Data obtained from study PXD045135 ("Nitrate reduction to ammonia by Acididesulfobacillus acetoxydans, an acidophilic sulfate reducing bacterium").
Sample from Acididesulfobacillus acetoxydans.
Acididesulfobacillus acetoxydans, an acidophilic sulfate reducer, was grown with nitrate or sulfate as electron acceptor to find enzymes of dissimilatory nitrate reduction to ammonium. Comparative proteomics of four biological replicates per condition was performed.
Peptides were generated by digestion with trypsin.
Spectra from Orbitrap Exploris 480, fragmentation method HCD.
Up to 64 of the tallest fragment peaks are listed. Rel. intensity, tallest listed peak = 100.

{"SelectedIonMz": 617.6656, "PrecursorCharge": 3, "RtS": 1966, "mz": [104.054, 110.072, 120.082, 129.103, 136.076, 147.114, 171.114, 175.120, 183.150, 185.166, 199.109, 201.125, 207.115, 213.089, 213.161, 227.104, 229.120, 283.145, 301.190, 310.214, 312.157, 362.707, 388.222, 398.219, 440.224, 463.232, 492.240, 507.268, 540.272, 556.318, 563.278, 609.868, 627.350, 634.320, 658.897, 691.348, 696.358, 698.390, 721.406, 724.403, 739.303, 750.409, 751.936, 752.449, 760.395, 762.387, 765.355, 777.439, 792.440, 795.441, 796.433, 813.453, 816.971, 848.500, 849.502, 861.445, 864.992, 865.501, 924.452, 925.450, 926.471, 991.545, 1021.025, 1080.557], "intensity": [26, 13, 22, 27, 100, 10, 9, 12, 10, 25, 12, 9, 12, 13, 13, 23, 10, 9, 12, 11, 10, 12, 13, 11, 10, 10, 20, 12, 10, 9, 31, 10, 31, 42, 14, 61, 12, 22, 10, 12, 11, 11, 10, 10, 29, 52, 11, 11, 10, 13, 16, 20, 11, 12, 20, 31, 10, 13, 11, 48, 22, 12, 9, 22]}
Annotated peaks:
m/z 147.114: y1 +K
m/z 301.190: y3 +GP
m/z 388.222: y4 +S
m/z 634.320: y6 +M(ox)V
m/z 691.348: y7 +G
m/z 762.387: y8 +A
m/z 925.450: y9 +Y
m/z 463.232: y9^2
m/z 171.114: b2 +LG
m/z 556.318: b6
m/z 813.453: b9 +VSA
m/z 129.103: y1-H2O
m/z 627.350: y7-CH4SO
m/z 698.390: y8-CH4SO
m/z 724.403: b8-H2O
m/z 795.441: b9-H2O
m/z 796.433: b9-NH3
m/z 104.054: immonium M
m/z 136.076: immonium Y
Assignment: LGANSLVSAIYAGM(ox)VSGPK, high
Modifications: oxidation on M14
Elemental formula: C81H135N21O26S
Calculated mass: 1849.9608 Da
Precursor mass error: +7.7 ppm
Explained intensity: 46%
Taxon: Acididesulfobacillus acetoxydans
Measured neutral mass: 1849.975 Da
Order not fixed by the main ion series: L1-G2, A3-L6, V7-A9, M14-V15, G17-P18